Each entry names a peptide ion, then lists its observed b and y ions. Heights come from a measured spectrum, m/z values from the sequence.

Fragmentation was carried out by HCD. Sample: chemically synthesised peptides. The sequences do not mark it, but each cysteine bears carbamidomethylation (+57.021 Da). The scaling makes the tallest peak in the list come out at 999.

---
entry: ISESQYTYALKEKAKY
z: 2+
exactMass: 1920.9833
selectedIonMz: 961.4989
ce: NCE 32
ions:
- [182.081, 18, "y1"]
- [201.123, 472, "b2"]
- [310.176, 999, "y2"]
- [330.166, 218, "b3"]
- [381.213, 432, "y3"]
- [417.198, 253, "b4"]
- [509.308, 502, "y4"]
- [545.257, 226, "b5"]
- [557.319, 15, "y9²⁺"]
- [607.843, 21, "y10²⁺"]
- [638.351, 402, "y5"]
- [689.374, 86, "y11²⁺"]
- [708.320, 124, "b6"]
- [753.404, 101, "y12²⁺"]
- [766.446, 546, "y6"]
- [771.396, 52, "b13²⁺"]
- [796.920, 206, "y13²⁺"]
- [806.914, 80, "b14²⁺"]
- [809.368, 88, "b7"]
- [861.441, 146, "y14²⁺"]
- [870.962, 193, "b15²⁺"]
- [879.530, 333, "y7"]
- [904.957, 216, "y15²⁺"]
- [950.567, 485, "y8"]
- [972.431, 47, "b8"]
- [1043.468, 84, "b9"]
- [1113.630, 410, "y9"]
- [1156.552, 41, "b10"]
- [1214.678, 572, "y10"]
- [1284.647, 62, "b11"]
- [1377.741, 431, "y11"]
- [1413.690, 110, "b12"]
- [1505.800, 77, "y12"]
- [1541.785, 59, "b13"]
- [1592.832, 117, "y13"]
- [1612.822, 35, "b14"]
- [1721.875, 25, "y14"]

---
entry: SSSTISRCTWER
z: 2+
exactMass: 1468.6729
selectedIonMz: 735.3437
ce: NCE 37
ions:
- [175.071, 240, "b2"]
- [175.119, 999, "y1"]
- [304.162, 41, "y2"]
- [591.289, 67, "y4"]
- [604.796, 59, "y9²⁺"]
- [648.312, 141, "y10²⁺"]
- [719.368, 45, "b7"]
- [751.319, 239, "y5"]
- [980.447, 77, "b9"]
- [1166.526, 72, "b10"]
- [1295.568, 295, "b11"]

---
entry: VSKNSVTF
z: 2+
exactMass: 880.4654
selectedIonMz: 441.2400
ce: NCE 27
ions:
- [166.086, 999, "y1"]
- [187.108, 137, "b2"]
- [258.642, 4, "b5²⁺"]
- [267.134, 932, "y2"]
- [308.177, 42, "b6²⁺"]
- [315.203, 27, "b3"]
- [358.701, 124, "b7²⁺"]
- [391.706, 4, "y7²⁺"]
- [429.246, 121, "b4"]
- [453.234, 8, "y4"]
- [516.278, 223, "b5"]
- [567.277, 8, "y5"]
- [615.346, 377, "b6"]
- [695.372, 272, "y6"]
- [716.394, 228, "b7"]
- [782.404, 619, "y7"]

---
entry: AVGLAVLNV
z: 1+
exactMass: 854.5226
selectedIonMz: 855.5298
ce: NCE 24
ions:
- [171.113, 7, "b2"]
- [228.134, 25, "b3"]
- [232.129, 63, "y2"]
- [341.218, 171, "b4"]
- [345.213, 59, "y3"]
- [412.255, 469, "b5"]
- [444.282, 131, "y4"]
- [511.324, 999, "b6"]
- [515.319, 102, "y5"]
- [624.408, 658, "b7"]
- [628.403, 26, "y6"]
- [685.424, 109, "y7"]
- [738.451, 205, "b8"]
- [784.493, 3, "y8"]